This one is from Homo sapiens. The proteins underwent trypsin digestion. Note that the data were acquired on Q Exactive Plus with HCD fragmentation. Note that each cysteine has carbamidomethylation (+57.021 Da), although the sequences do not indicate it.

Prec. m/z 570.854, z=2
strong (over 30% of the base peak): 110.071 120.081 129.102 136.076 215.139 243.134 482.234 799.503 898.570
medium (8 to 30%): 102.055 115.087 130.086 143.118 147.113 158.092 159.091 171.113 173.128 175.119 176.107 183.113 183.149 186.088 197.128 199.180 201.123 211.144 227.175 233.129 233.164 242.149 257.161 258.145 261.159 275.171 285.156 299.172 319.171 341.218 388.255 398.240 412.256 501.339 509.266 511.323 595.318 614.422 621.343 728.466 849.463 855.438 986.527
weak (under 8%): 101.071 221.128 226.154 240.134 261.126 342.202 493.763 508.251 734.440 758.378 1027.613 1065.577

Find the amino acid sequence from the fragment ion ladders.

The precursor at m/z 570.854 with charge 2+ has a neutral mass of 1139.693 Da.

y ladder from the C-terminus, baseline water + proton = 19.018:
y1 147.113: +128.095 = K
y2 275.171: +128.058 = Q
y3 388.255: +113.084 = L/I
y4 501.339: +113.084 = L/I
y5 614.422: +113.083 = L/I
y6 728.466: +114.044 = N
y7 799.503: +71.037 = A
y8 898.570: +99.067 = V
y9 1027.613: +129.043 = E
Final y -> MH+: 113.09 = L/I

Starting from a proton (1.007), the b series reads from the N-terminus:
b2 243.134: +242.127 = a gap consistent with E + L/I, or K + N
b3 342.202: +99.068 = V

This spectrum was matched to LEVANLLLQK, which has a computed mass of 1139.691 Da. Note that the steps do not separate L from I.

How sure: 99%
What each peak is: 147.113 -> y1; 275.171 -> y2; 388.255 -> y3; 501.339 -> y4; 614.422 -> y5; 728.466 -> y6; 799.503 -> y7; 898.570 -> y8; 1027.613 -> y9; 243.134 -> b2; 342.202 -> b3; 129.102 -> y1-H2O; 130.086 -> y1-NH3; 257.161 -> y2-H2O; 258.145 -> y2-NH3; 509.266 -> b5-H2O; 215.139 -> a2; 285.156 -> VAN internal; 299.172 -> ANL internal; 341.218 -> NLL internal; 398.240 -> VANL internal; 412.256 -> ANLL internal; 101.071 -> imm(Q); 102.055 -> imm(E)